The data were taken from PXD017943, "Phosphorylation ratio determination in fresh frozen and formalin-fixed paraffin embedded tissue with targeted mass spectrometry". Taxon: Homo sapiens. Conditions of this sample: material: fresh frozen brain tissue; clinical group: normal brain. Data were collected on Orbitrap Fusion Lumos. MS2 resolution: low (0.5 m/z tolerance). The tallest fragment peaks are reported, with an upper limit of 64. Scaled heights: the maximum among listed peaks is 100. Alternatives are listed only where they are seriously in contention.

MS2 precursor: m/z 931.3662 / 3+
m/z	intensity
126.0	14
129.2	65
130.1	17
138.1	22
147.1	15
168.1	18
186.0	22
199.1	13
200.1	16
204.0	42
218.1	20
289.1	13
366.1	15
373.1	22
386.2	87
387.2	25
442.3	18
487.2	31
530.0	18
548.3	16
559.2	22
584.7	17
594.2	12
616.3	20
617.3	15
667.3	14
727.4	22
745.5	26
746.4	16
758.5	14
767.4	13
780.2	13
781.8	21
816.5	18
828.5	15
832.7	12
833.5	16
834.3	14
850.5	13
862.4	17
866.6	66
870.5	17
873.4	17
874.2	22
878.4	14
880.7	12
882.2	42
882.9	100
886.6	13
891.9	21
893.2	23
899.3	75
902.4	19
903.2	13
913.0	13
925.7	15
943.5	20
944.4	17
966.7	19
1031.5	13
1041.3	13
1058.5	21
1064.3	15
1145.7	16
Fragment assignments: 147.1 y1 +K; 218.1 y2 +A; 289.1 y3 +A; 386.2 y4 +P; 487.2 y5 +T; 616.3 y6 +E; 745.5 y7 +E; 1041.3 y9 +S(+79.97)E; 882.2 y16(2+); 727.4 b7; 559.2 b11(2+); 667.3 b13(2+) +SE; 200.1 y2-18; 1058.5 y10-98; 594.2 b6-18; 129.2 b2 or b3(2+); 943.5 b9 or y9-98; 387.2 y4+i; 746.4 y7+i
Rank 1: AGKPEEDSESSSEESSDS(+79.97)EEETPAAK
Posterior probability: 75%
Runners-up: AGKPEEDSESSSEESS(+79.97)DSEEETPAAK, probability 10%; AGKPEEDSESSSEES(+79.97)SDSEEETPAAK, probability 5%
Species: Homo sapiens | Neutral mass: 2791.077 Da